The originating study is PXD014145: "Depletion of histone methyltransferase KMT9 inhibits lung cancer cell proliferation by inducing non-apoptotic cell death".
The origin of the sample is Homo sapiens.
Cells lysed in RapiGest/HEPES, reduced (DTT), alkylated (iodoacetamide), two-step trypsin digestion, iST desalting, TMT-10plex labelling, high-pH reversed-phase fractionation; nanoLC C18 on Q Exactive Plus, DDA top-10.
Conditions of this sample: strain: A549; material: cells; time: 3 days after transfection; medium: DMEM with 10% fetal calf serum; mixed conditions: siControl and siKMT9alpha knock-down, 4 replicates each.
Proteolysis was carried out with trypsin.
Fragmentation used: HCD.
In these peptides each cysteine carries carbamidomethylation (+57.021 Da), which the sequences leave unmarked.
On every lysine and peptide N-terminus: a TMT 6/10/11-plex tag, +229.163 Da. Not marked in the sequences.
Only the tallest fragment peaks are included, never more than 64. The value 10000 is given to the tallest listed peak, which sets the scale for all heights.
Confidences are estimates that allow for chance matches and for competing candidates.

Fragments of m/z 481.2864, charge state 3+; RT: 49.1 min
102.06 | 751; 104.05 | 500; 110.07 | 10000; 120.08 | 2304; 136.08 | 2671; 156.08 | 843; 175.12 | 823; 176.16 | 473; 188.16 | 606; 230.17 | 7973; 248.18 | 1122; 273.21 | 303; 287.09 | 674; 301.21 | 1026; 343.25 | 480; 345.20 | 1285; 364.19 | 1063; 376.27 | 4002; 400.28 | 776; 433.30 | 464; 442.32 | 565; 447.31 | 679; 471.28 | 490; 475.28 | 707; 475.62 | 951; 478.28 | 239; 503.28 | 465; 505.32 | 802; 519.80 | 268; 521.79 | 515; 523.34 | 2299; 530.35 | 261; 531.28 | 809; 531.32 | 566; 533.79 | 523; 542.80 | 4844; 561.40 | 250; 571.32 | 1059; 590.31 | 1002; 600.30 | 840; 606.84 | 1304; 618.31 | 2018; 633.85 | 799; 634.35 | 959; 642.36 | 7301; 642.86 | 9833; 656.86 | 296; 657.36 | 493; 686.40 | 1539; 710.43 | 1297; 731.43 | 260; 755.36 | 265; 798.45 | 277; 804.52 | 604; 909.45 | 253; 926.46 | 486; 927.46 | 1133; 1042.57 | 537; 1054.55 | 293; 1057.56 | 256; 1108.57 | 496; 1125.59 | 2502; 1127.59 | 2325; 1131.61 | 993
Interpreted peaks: immonium M 104.05; intact tag 230.17; a1 273.21; b1 301.21; y1 376.27; b2 400.28; p-18^3 475.28; p-18^3 M+1 475.62; y7^2 521.79; b3 531.32; y8^2 571.32; b5 731.43; y5 798.45; y7 1042.57
Candidate peptides:
  AVMISAIEK + a sodium ion in place of a proton (+21.982 Da) (site open): 0.40